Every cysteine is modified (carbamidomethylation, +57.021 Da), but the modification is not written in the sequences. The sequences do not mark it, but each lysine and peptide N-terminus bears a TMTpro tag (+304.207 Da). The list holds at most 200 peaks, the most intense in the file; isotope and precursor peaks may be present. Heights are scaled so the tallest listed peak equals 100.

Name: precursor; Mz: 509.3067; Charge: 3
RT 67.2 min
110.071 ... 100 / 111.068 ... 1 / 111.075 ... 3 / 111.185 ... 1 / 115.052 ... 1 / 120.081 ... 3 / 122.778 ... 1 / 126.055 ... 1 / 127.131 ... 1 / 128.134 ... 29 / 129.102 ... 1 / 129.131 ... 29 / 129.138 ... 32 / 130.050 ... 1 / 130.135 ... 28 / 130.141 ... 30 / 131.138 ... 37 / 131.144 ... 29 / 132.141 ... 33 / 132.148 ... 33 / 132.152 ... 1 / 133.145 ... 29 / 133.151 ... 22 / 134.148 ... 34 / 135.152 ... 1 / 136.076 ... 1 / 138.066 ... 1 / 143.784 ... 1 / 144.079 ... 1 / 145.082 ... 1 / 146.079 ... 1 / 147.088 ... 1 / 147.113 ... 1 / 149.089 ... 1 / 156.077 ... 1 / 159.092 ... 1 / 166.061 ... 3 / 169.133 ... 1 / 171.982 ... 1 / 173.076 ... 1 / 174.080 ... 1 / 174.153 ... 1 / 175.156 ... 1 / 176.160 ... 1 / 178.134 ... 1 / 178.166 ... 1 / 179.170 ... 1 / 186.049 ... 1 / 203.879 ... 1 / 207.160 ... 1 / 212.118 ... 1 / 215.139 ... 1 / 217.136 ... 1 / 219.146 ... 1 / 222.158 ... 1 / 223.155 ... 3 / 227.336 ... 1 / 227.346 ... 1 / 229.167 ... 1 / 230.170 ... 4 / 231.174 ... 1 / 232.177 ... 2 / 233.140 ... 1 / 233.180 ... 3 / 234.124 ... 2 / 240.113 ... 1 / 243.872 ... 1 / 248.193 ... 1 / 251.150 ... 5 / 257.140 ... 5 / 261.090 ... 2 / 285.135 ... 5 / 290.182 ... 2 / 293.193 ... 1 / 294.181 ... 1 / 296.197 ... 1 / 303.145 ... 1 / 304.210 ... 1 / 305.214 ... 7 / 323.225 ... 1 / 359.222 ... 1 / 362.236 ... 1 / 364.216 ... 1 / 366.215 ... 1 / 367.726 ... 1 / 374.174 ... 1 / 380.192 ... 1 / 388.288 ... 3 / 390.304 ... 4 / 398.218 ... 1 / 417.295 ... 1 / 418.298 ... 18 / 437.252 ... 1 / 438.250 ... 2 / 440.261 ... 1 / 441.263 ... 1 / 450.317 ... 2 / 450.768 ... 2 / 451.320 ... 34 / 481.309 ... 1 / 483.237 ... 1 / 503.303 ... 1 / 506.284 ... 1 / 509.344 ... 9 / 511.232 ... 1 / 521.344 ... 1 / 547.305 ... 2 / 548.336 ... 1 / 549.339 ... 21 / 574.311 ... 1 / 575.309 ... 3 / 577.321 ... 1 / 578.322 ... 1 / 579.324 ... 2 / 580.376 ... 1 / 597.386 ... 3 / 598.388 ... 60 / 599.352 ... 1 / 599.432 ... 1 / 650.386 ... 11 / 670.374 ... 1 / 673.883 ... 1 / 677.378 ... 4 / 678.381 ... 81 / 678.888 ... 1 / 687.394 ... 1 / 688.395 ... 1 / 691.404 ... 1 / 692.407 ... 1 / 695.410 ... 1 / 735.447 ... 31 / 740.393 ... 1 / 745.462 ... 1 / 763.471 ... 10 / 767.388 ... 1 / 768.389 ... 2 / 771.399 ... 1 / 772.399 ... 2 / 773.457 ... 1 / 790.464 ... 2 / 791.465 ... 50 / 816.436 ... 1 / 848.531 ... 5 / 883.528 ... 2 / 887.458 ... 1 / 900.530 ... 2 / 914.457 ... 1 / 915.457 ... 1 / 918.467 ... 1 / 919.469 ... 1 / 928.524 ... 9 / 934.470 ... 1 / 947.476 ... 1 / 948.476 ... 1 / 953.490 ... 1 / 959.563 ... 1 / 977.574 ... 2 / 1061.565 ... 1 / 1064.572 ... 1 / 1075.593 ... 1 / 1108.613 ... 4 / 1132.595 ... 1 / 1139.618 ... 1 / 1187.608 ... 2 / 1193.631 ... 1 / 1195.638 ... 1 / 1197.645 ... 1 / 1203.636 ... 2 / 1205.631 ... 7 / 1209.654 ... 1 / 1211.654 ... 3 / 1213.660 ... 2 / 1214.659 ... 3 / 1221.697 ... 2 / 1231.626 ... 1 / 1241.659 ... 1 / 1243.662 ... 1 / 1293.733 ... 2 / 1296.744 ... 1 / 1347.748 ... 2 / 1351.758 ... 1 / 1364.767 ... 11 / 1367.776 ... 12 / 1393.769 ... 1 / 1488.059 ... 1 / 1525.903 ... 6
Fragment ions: y(1) +K 451.320; y(2) +F 598.388; y(3) +H 735.447; y(4) +L 848.531; y(5) +E 977.574; y(6) +M 1108.613; b(1) +L 418.298; b(2) +M 549.339; b(3) +E 678.381; b(4) +L 791.465; b(5) +H 928.524; b(6) +F 1075.593; y(2)-18 580.376; y(5)-18 959.563; b(4)-18 773.457; a(1) 390.304; a(2) 521.344; a(3) 650.386; a(4) 763.471; a(5) 900.530; prec-18^3+ 503.303; prec 1525.903; internal LH-28 223.155; internal LH 251.150; internal HF-28 257.140; internal ME 261.090; internal HF 285.135; internal MEL 374.174; internal ELH 380.192; internal LHF 398.218; internal MELH 511.232; imm. H 110.071; imm. F 120.081; intact tag 305.214; reporter 127.131; reporter 128.134; reporter 129.131; reporter 129.138; reporter 130.135; reporter 130.141; reporter 131.138; reporter 131.144; reporter 132.141; reporter 132.148; reporter 132.152; reporter 133.145; reporter 133.151; reporter 134.148; reporter 135.152; imm. H M+1 111.075
Likeliest peptide: LMELHFK, near certain
Modified residues: only the fixed ones | Mass error: -0.1 ppm | Explained intensity: 84% | Backbone bonds with an ion: 6 of 6 | Observed mass: 1524.898 Da | Residues whose order the peaks leave open: none

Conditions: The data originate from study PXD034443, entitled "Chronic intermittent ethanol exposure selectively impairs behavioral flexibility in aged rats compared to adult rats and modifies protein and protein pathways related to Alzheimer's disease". The origin of the sample is Rattus norvegicus. Recorded for this sample: material: hippocampus; time: aged (70 weeks old at start); tmt mix: ethanol gavage and water gavage rats; fraction: 16. The digest was prepared with trypsin. Instrument = Q Exactive HF.